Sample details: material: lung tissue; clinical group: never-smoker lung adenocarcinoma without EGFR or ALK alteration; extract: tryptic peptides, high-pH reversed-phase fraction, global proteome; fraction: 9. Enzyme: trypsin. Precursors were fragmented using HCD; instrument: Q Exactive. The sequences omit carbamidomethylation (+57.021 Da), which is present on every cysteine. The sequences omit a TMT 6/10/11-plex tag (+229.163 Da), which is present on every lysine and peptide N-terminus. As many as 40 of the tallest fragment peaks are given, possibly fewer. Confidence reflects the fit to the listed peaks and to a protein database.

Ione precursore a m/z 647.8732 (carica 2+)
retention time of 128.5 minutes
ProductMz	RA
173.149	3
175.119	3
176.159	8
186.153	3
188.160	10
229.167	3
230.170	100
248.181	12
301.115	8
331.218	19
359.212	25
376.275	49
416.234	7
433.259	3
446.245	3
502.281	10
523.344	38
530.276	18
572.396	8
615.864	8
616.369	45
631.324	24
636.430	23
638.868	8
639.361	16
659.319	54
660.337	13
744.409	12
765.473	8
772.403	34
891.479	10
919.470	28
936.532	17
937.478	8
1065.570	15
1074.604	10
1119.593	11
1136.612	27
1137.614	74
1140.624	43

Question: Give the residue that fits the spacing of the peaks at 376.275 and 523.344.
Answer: The gap is 147.069, which matches phenylalanine (F), residue mass 147.068.

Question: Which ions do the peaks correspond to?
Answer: 376.275 y1, 523.344 y2, 636.430 y3, 765.473 y4, 936.532 y6, 359.212 b1, 416.234 b2, 530.276 b3, 659.319 b4, 772.403 b5, 919.470 b6, 331.218 a1, 502.281 a3, 631.324 a4, 744.409 a5, 891.479 a6, 638.868 p-H2O^2, 639.361 p-NH3^2, 301.115 int. GNE, 230.170 whole tag

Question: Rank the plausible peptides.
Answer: EGNELFK (99%)

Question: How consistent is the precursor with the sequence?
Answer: The calculated m/z equals 647.8740; accordingly, the error equals -1.2 ppm.

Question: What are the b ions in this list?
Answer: b1, b2, b3, b4, b5 and b6.